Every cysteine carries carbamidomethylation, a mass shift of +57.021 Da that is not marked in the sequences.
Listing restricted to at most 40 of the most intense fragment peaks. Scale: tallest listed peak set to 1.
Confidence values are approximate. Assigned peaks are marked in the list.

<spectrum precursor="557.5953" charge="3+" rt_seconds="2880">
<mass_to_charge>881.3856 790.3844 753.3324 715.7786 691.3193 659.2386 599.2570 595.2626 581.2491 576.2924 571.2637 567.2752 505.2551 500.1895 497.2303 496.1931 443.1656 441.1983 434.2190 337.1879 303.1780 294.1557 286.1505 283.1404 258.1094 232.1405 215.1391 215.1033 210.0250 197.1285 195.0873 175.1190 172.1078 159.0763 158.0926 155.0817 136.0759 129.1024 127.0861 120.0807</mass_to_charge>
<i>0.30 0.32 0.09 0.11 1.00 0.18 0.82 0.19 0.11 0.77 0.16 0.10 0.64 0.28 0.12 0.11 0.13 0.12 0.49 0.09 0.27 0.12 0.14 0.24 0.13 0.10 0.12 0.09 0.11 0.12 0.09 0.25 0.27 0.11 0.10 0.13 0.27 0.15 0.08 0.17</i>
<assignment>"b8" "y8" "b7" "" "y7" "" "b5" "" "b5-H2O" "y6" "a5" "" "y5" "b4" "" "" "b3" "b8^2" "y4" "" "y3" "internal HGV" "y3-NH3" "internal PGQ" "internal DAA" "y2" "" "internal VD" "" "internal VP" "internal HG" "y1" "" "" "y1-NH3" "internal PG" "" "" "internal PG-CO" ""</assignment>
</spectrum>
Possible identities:
  DW[+3.9949]HGVPGQVDAAMAGR: fairly high
Molecular formula: C70H107N23O23S; Monoisotopic mass: 1669.7631 Da; Mass error: +0.6 ppm; Share of listed intensity explained: 77%; Bond coverage: 12 of 15; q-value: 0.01; Order not shown by the fragments: D1-H3, P6-G7

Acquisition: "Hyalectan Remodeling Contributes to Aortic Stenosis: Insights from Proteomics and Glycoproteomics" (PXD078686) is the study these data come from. Source species: Homo sapiens. Conditions of this sample: material: aortic valve leaflet; extract: 4 M guanidine hydrochloride extract (core matrisome), deglycosylated. Digestion was done with trypsin. The peptide ions were fragmented by HCD; the mass spectrometer was Q Exactive HF.